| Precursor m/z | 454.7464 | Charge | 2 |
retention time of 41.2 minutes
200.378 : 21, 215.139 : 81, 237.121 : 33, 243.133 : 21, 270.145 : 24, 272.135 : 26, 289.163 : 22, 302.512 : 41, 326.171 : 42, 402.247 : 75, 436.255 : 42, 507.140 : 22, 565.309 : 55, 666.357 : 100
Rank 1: EITYINR 0.99
Mods: none | Molecular formula: C40H65N11O13 | Monoisotopic mass: 907.4763 Da | Error: +2.1 ppm | Explained intensity: 70% | Backbone bonds with an ion: 4 of 6 | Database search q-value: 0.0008 | Protein match: Secreted frizzled-related protein 2 (SFRP2, Q96HF1) | Residues: 202-208 | Species: Homo sapiens | Neutral mass: 907.478 Da | Stretches of unproven order: E1-I2, N6-R7
What each peak is:
666.36 y(5)
215.14 a(2)
402.25 y(3)
565.31 y(4)
326.17 b(3)-H2O
272.14 y(2)-NH3
289.16 y(2)
243.13 b(2)

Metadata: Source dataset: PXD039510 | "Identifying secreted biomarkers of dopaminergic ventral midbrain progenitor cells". The sample analysed here came from Homo sapiens. The sample: method: label-free LC-MS/MS, Q Exactive HF-X. Proteolytic enzyme: trypsin. These are HCD spectra.